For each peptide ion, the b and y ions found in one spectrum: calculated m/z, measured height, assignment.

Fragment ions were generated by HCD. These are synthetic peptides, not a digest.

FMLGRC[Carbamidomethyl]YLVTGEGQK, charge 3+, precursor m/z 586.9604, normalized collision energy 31
147.113 ... 53 [y1]; 279.116 ... 9 [b2]; 332.193 ... 16 [y3]; 518.257 ... 41 [y5]; 570.788 ... 48 [b9++]; 619.305 ... 75 [y6]; 684.340 ... 43 [y12++]; 718.373 ... 43 [y7]
740.882 ... 100 [y13++]; 806.403 ... 56 [y14++]; 928.417 ... 29 [b7]; 1140.569 ... 9 [b9]

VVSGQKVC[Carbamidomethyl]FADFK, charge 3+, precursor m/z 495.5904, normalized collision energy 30
147.113 ... 20 [y1]; 199.144 ... 25 [b2]; 286.176 ... 2 [b3]; 294.181 ... 56 [y2]; 409.208 ... 9 [y3]; 480.245 ... 7 [y4]; 507.758 ... 7 [y8++]; 571.787 ... 3 [y9++]
600.298 ... 11 [y10++]; 627.314 ... 7 [y5]; 643.814 ... 100 [y11++]; 693.348 ... 20 [y12++]; 787.344 ... 24 [y6]; 886.413 ... 27 [y7]; 1014.508 ... 14 [y8]

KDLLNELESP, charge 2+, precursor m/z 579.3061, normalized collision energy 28
116.071 ... 100 [y1]; 203.103 ... 81 [y2]; 244.129 ... 3 [b2]; 332.145 ... 2 [y3]; 357.213 ... 3 [b3]; 413.737 ... 1 [b7++]; 445.229 ... 2 [y4]; 470.297 ... 8 [b4]
478.258 ... 4 [b8++]; 521.774 ... 5 [b9++]; 584.340 ... 5 [b5]; 713.383 ... 20 [b6]; 801.399 ... 2 [y7]; 826.467 ... 19 [b7]; 955.509 ... 53 [b8]; 1042.542 ... 44 [b9]

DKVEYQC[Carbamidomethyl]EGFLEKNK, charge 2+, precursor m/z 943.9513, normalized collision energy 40
147.113 ... 35 [y1]; 244.129 ... 100 [b2]; 261.156 ... 87 [y2]; 343.198 ... 55 [b3]; 389.251 ... 44 [y3]; 472.240 ... 22 [b4]; 518.293 ... 28 [y4]; 631.377 ... 18 [y5]
635.304 ... 9 [b5]; 835.467 ... 13 [y7]; 964.510 ... 9 [y8]; 1124.541 ... 13 [y9]

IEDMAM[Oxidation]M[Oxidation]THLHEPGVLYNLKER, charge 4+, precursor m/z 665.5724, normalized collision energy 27
175.119 ... 6 [y1]; 243.134 ... 39 [b2]; 304.162 ... 1 [y2]; 358.161 ... 18 [b3]; 411.727 ... 2 [y6++]; 468.269 ... 4 [y7++]; 568.978 ... 4 [y14+++]; 594.840 ... 28 [y10++]
651.672 ... 3 [y16+++]; 659.362 ... 18 [y11++]; 700.684 ... 9 [y17+++]; 724.363 ... 29 [y18+++]; 727.891 ... 4 [y12++]; 768.043 ... 13 [y19+++]; 786.043 ... 4 [b20+++]; 806.385 ... 100 [y20+++]
822.447 ... 14 [y6]; 849.399 ... 38 [y21+++]; 862.876 ... 4 [b15++]; 903.487 ... 4 [y15++]; 919.418 ... 4 [b16++]; 935.531 ... 8 [y7]; 1000.949 ... 3 [b17++]; 1188.674 ... 11 [y10]